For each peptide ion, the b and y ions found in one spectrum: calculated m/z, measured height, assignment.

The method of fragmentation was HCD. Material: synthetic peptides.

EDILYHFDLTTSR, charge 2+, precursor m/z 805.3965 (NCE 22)
mz=175.119 | height=105 | assignment=y1
mz=245.077 | height=151 | assignment=b2
mz=358.161 | height=444 | assignment=b3
mz=363.199 | height=115 | assignment=y3
mz=464.246 | height=116 | assignment=y4
mz=471.245 | height=317 | assignment=b4
mz=488.746 | height=150 | assignment=y8^2+
mz=570.278 | height=232 | assignment=y9^2+
mz=577.330 | height=305 | assignment=y5
mz=626.820 | height=451 | assignment=y10^2+
mz=634.308 | height=208 | assignment=b5
mz=683.362 | height=909 | assignment=y11^2+
mz=692.357 | height=127 | assignment=y6
mz=740.875 | height=135 | assignment=y12^2+
mz=771.367 | height=301 | assignment=b6
mz=839.426 | height=561 | assignment=y7
mz=918.436 | height=123 | assignment=b7
mz=976.485 | height=999 | assignment=y8
mz=1033.463 | height=188 | assignment=b8
mz=1139.548 | height=674 | assignment=y9
mz=1146.547 | height=86 | assignment=b9
mz=1252.632 | height=129 | assignment=y10

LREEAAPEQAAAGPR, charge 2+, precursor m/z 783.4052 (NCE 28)
mz=175.119 | height=39 | assignment=y1
mz=270.192 | height=158 | assignment=b2
mz=329.193 | height=36 | assignment=y3
mz=399.235 | height=66 | assignment=b3
mz=400.230 | height=116 | assignment=y4
mz=471.267 | height=43 | assignment=y5
mz=528.278 | height=387 | assignment=b4
mz=542.305 | height=48 | assignment=y6
mz=548.275 | height=37 | assignment=b10^2+
mz=599.315 | height=49 | assignment=b5
mz=670.352 | height=622 | assignment=b6
mz=670.363 | height=622 | assignment=y7
mz=896.447 | height=999 | assignment=b8
mz=896.458 | height=999 | assignment=y9
mz=967.496 | height=227 | assignment=y10
mz=1024.506 | height=45 | assignment=b9
mz=1038.533 | height=480 | assignment=y11
mz=1166.580 | height=109 | assignment=b11
mz=1167.575 | height=182 | assignment=y12
mz=1237.617 | height=203 | assignment=b12
mz=1294.639 | height=51 | assignment=b13
mz=1296.618 | height=316 | assignment=y13

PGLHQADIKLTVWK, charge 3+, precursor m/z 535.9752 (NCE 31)
mz=147.113 | height=413 | assignment=y1
mz=155.081 | height=194 | assignment=b2
mz=267.145 | height=87 | assignment=b5^2+
mz=268.166 | height=60 | assignment=b3
mz=302.664 | height=48 | assignment=b6^2+
mz=333.192 | height=393 | assignment=y2
mz=360.177 | height=301 | assignment=b7^2+
mz=387.747 | height=227 | assignment=y6^2+
mz=405.224 | height=203 | assignment=b4
mz=416.719 | height=26 | assignment=b8^2+
mz=432.261 | height=134 | assignment=y3
mz=444.289 | height=771 | assignment=y7^2+
mz=480.767 | height=107 | assignment=b9^2+
mz=501.803 | height=26 | assignment=y8^2+
mz=533.308 | height=320 | assignment=y4
mz=537.309 | height=275 | assignment=b10^2+
mz=587.833 | height=104 | assignment=b11^2+
mz=604.320 | height=90 | assignment=b6
mz=637.367 | height=108 | assignment=b12^2+
mz=646.392 | height=785 | assignment=y5
mz=669.880 | height=334 | assignment=y11^2+
mz=719.347 | height=999 | assignment=b7
mz=726.422 | height=99 | assignment=y12^2+
mz=730.406 | height=75 | assignment=b13^2+
mz=754.933 | height=328 | assignment=y13^2+
mz=774.487 | height=247 | assignment=y6
mz=832.431 | height=256 | assignment=b8
mz=887.571 | height=51 | assignment=y7
mz=960.526 | height=52 | assignment=b9
mz=1002.598 | height=54 | assignment=y8
mz=1073.635 | height=66 | assignment=y9
mz=1201.694 | height=41 | assignment=y10

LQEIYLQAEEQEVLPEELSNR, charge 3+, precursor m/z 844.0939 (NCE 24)
mz=175.119 | height=6 | assignment=y1
mz=242.150 | height=6 | assignment=b2
mz=371.193 | height=6 | assignment=b3
mz=422.712 | height=21 | assignment=y7^2+
mz=479.254 | height=5 | assignment=y8^2+
mz=484.277 | height=6 | assignment=b4
mz=489.278 | height=4 | assignment=y4
mz=618.321 | height=7 | assignment=y5
mz=647.340 | height=6 | assignment=b5
mz=760.424 | height=8 | assignment=b6
mz=821.900 | height=3 | assignment=y14^2+
mz=844.416 | height=999 | assignment=y7
mz=888.483 | height=8 | assignment=b7
mz=957.500 | height=15 | assignment=y8
mz=959.520 | height=5 | assignment=b8
mz=1056.568 | height=10 | assignment=y9
mz=1088.562 | height=4 | assignment=b9
mz=1185.611 | height=3 | assignment=y10
mz=1474.706 | height=6 | assignment=b12
mz=1573.774 | height=3 | assignment=b13

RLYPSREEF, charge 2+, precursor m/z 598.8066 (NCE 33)
mz=166.086 | height=435 | assignment=y1
mz=270.192 | height=139 | assignment=b2
mz=382.682 | height=60 | assignment=y6^2+
mz=387.224 | height=440 | assignment=b6^2+
mz=433.256 | height=662 | assignment=b3
mz=451.746 | height=361 | assignment=b7^2+
mz=516.267 | height=999 | assignment=b8^2+
mz=530.309 | height=54 | assignment=b4
mz=667.305 | height=57 | assignment=y5
mz=764.357 | height=819 | assignment=y6
mz=927.421 | height=743 | assignment=y7
mz=1040.505 | height=630 | assignment=y8

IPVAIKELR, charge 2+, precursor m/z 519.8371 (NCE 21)
mz=175.119 | height=32 | assignment=y1
mz=211.144 | height=82 | assignment=b2
mz=288.203 | height=255 | assignment=y2
mz=310.213 | height=57 | assignment=b3
mz=381.250 | height=75 | assignment=b4
mz=414.769 | height=63 | assignment=y7^2+
mz=417.246 | height=69 | assignment=y3
mz=463.295 | height=999 | assignment=y8^2+
mz=494.334 | height=23 | assignment=b5
mz=545.341 | height=97 | assignment=y4
mz=622.429 | height=33 | assignment=b6
mz=658.425 | height=85 | assignment=y5
mz=729.462 | height=141 | assignment=y6
mz=751.471 | height=235 | assignment=b7
mz=828.530 | height=153 | assignment=y7
mz=925.583 | height=57 | assignment=y8

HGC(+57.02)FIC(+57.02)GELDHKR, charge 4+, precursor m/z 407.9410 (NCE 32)
mz=175.119 | height=452 | assignment=y1
mz=178.063 | height=14 | assignment=b3^2+
mz=195.088 | height=361 | assignment=b2
mz=220.640 | height=217 | assignment=y3^2+
mz=278.154 | height=38 | assignment=y4^2+
mz=303.214 | height=225 | assignment=y2
mz=308.139 | height=7 | assignment=b5^2+
mz=334.696 | height=131 | assignment=y5^2+
mz=338.831 | height=18 | assignment=y8^3+
mz=355.118 | height=789 | assignment=b3
mz=399.217 | height=49 | assignment=y6^2+
mz=427.728 | height=315 | assignment=y7^2+
mz=440.273 | height=650 | assignment=y3
mz=502.187 | height=999 | assignment=b4
mz=507.743 | height=500 | assignment=y8^2+
mz=555.300 | height=425 | assignment=y4
mz=564.285 | height=13 | assignment=y9^2+
mz=615.271 | height=129 | assignment=b5
mz=668.384 | height=326 | assignment=y5
mz=797.426 | height=134 | assignment=y6
mz=854.448 | height=183 | assignment=y7
mz=1014.479 | height=11 | assignment=y8

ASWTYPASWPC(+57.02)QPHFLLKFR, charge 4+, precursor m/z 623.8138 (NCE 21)
mz=159.076 | height=37 | assignment=b2
mz=345.156 | height=17 | assignment=b3
mz=446.203 | height=48 | assignment=b4
mz=481.596 | height=409 | assignment=y11^3+
mz=529.319 | height=22 | assignment=y8^2+
mz=543.622 | height=75 | assignment=y12^3+
mz=572.633 | height=16 | assignment=y13^3+
mz=593.348 | height=9 | assignment=y9^2+
mz=609.267 | height=78 | assignment=b5
mz=628.663 | height=568 | assignment=y15^3+
mz=673.364 | height=49 | assignment=y10^2+
mz=683.017 | height=172 | assignment=y16^3+
mz=706.320 | height=22 | assignment=b6
mz=716.700 | height=13 | assignment=y17^3+
mz=721.890 | height=999 | assignment=y11^2+
mz=777.357 | height=20 | assignment=b7
mz=778.726 | height=55 | assignment=y18^3+
mz=814.930 | height=71 | assignment=y12^2+
mz=858.446 | height=115 | assignment=y13^2+
mz=864.389 | height=58 | assignment=b8
mz=893.964 | height=26 | assignment=y14^2+
mz=942.491 | height=66 | assignment=y15^2+
mz=1050.468 | height=13 | assignment=b9
mz=1057.630 | height=9 | assignment=y8

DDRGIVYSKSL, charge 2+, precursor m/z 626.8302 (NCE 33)
mz=132.102 | height=111 | assignment=y1
mz=219.134 | height=412 | assignment=y2
mz=231.061 | height=13 | assignment=b2
mz=328.672 | height=13 | assignment=b6^2+
mz=347.229 | height=226 | assignment=y3
mz=387.162 | height=111 | assignment=b3
mz=410.203 | height=14 | assignment=b7^2+
mz=434.261 | height=121 | assignment=y4
mz=444.184 | height=48 | assignment=b4
mz=453.719 | height=23 | assignment=b8^2+
mz=511.803 | height=60 | assignment=y9^2+
mz=517.767 | height=32 | assignment=b9^2+
mz=557.268 | height=318 | assignment=b5
mz=561.283 | height=704 | assignment=b10^2+
mz=569.317 | height=123 | assignment=y10^2+
mz=597.324 | height=71 | assignment=y5
mz=656.336 | height=921 | assignment=b6
mz=696.393 | height=22 | assignment=y6
mz=819.400 | height=976 | assignment=b7
mz=906.432 | height=999 | assignment=b8
mz=1034.526 | height=396 | assignment=b9

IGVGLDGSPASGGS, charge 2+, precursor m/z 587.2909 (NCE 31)
mz=106.050 | height=865 | assignment=y1
mz=163.071 | height=736 | assignment=y2
mz=171.113 | height=303 | assignment=b2
mz=220.093 | height=156 | assignment=y3
mz=270.181 | height=199 | assignment=b3
mz=307.125 | height=389 | assignment=y4
mz=327.203 | height=428 | assignment=b4
mz=378.162 | height=48 | assignment=y5
mz=440.287 | height=169 | assignment=b5
mz=475.215 | height=999 | assignment=y6
mz=555.314 | height=190 | assignment=b6
mz=612.335 | height=99 | assignment=b7
mz=619.268 | height=47 | assignment=y8
mz=699.367 | height=364 | assignment=b8
mz=867.457 | height=210 | assignment=b10
mz=904.401 | height=47 | assignment=y11
mz=1068.532 | height=59 | assignment=b13

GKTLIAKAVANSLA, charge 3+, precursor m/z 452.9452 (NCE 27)
mz=186.124 | height=581 | assignment=b2
mz=203.139 | height=268 | assignment=y2
mz=287.171 | height=129 | assignment=b3
mz=400.255 | height=325 | assignment=b4
mz=441.792 | height=100 | assignment=b9^2+
mz=477.311 | height=360 | assignment=b10^2+
mz=513.340 | height=547 | assignment=b5
mz=534.332 | height=736 | assignment=b11^2+
mz=577.848 | height=999 | assignment=b12^2+
mz=584.377 | height=340 | assignment=b6
mz=634.390 | height=64 | assignment=b13^2+
mz=712.472 | height=46 | assignment=b7
mz=783.509 | height=84 | assignment=b8
mz=882.577 | height=125 | assignment=b9
mz=953.614 | height=83 | assignment=b10
mz=1154.689 | height=40 | assignment=b12

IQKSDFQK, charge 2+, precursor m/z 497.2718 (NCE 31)
mz=147.113 | height=231 | assignment=y1
mz=242.150 | height=347 | assignment=b2
mz=275.171 | height=49 | assignment=y2
mz=370.245 | height=9 | assignment=b3
mz=376.701 | height=48 | assignment=y6^2+
mz=422.240 | height=218 | assignment=y3
mz=440.730 | height=148 | assignment=y7^2+
mz=457.277 | height=20 | assignment=b4
mz=537.267 | height=88 | assignment=y4
mz=572.304 | height=41 | assignment=b5
mz=624.299 | height=509 | assignment=y5
mz=719.372 | height=42 | assignment=b6
mz=752.394 | height=999 | assignment=y6
mz=847.431 | height=33 | assignment=b7
mz=880.452 | height=150 | assignment=y7